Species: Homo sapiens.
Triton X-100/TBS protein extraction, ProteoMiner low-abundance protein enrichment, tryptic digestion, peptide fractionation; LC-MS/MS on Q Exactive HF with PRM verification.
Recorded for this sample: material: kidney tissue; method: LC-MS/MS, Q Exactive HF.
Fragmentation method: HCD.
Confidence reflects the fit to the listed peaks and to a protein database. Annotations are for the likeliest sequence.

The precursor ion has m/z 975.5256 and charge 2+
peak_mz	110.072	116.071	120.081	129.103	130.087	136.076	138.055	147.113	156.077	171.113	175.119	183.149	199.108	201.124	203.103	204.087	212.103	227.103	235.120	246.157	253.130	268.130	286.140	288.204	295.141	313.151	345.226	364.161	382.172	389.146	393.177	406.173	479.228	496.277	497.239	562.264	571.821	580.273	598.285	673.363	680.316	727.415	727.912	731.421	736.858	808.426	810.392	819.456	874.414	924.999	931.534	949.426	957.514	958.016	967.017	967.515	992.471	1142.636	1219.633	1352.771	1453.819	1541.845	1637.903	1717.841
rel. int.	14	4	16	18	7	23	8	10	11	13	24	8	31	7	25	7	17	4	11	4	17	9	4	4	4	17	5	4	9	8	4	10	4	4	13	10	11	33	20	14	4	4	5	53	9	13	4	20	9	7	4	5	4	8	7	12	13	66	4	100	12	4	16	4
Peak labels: y1 +R (175.119), y2 +A (246.157), y6 (731.421), y8 +TV (931.534), y10 +PN (1142.636), y10(2+) (571.821), y12 +PL (1352.771), y13 +T (1453.819), y13(2+) (727.415), y15 +PS (1637.903), y15(2+) (819.456), y17(2+) +PN (924.999), b2 +TP (199.108), b3 +N (313.151), b5 +PS (497.239), b6 +T (598.285), b8 +PL (808.426), b12 (1219.633), b3-H2O (295.141), b4-NH3 (393.177), b5-H2O (479.228), b6-H2O (580.273), a2 (171.113), precursor-NH3(2+) (967.017), TV internal (201.124), PN internal (212.103), PST-H2O internal (268.130), PST internal (286.140), PSTPL internal (496.277), immonium F (120.081), y13(2+)+i (727.912), precursor-NH3(2+)+i (967.515)
Peptide: TPNPSTPLPNTVPQFIAR [99%]
Modifications: none
Chemical formula: C88H140N24O26
Calculated monoisotopic mass: 1949.0371 Da
Matched intensity: 65%
Source protein: RNA-binding protein with multiple splicing (RBPMS, Q93062)